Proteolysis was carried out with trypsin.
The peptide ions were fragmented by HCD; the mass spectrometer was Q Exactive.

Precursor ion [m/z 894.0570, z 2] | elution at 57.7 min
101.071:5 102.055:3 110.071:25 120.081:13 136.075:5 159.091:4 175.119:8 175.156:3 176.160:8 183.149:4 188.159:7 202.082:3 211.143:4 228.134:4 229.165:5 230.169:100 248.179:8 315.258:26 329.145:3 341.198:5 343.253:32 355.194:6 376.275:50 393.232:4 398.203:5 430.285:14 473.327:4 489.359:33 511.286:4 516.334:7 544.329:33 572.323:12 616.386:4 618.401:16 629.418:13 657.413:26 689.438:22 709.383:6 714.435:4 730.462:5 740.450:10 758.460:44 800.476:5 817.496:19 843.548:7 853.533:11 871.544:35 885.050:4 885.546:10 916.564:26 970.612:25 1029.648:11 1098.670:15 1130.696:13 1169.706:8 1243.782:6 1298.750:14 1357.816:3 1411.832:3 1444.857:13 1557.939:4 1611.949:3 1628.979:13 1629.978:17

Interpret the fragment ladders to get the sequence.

With a charge of 2+, the precursor at m/z 894.0570 amounts to 1786.099 Da as a neutral molecule.

y-ion series, C-terminus onward, starting at 19.018 (water plus a proton):
y1 376.275: +357.257 = K(+229.16)
y2 489.359: +113.084 = L/I
y3 618.401: +129.042 = E
y4 689.438: +71.037 = A
y5 817.496: +128.058 = Q
y6 916.564: +99.068 = V
y7 1029.648: +113.084 = L/I
y8 1130.696: +101.048 = T
y9 1243.782: +113.086 = L/I
y10 1357.816: +114.034 = N
y11 1444.857: +87.041 = S
What is left from the last y ion to MH+: 342.25 = L/I with the terminal +229.16

b ions read from the N-terminal end; the starting point is a proton (1.007):
b1 343.253: +342.246 = L/I with the terminal +229.16
b2 430.285: +87.032 = S
b3 544.329: +114.044 = N
b4 657.413: +113.084 = L/I
b5 758.460: +101.047 = T
b6 871.544: +113.084 = L/I
b7 970.612: +99.068 = V
b8 1098.670: +128.058 = Q
b9 1169.706: +71.036 = A
b10 1298.750: +129.044 = E
b11 1411.832: +113.082 = L/I
Beyond the last b ion, up to the whole peptide (MH+, less water): 357.26 = K(+229.16)

The matched sequence, (tmt)-ISNLTIVQAEIK(tmt), has a theoretical mass of 1786.097 Da. These steps cannot tell L from I.

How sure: 99%
Annotated peaks: 230.169 -> tag ion; 376.275 -> y1; 758.460 -> b5; 871.544 -> b6; 544.329 -> b3; 489.359 -> y2; 343.253 -> b1; 657.413 -> b4; 315.258 -> a1; 916.564 -> y6; 970.612 -> b7; 689.438 -> y4; 817.496 -> y5; 618.401 -> y3; 1098.670 -> b8; 430.285 -> b2; 1298.750 -> b10; 629.418 -> a4; 1444.857 -> y11; 1130.696 -> y8; 1029.648 -> y7; 853.533 -> b6-H2O; 740.450 -> b5-H2O; 885.546 -> precursor-NH3^2; 1169.706 -> b9; 843.548 -> a6; 516.334 -> a3; 1243.782 -> y9; 730.462 -> a5; 800.476 -> y5-NH3; 101.071 -> Imm-Q; 228.134 -> int. NL; 885.050 -> precursor-H2O^2; 102.055 -> Imm-E; 1357.816 -> y10; 1411.832 -> b11; 202.082 -> int. SN; 329.145 -> int. QAE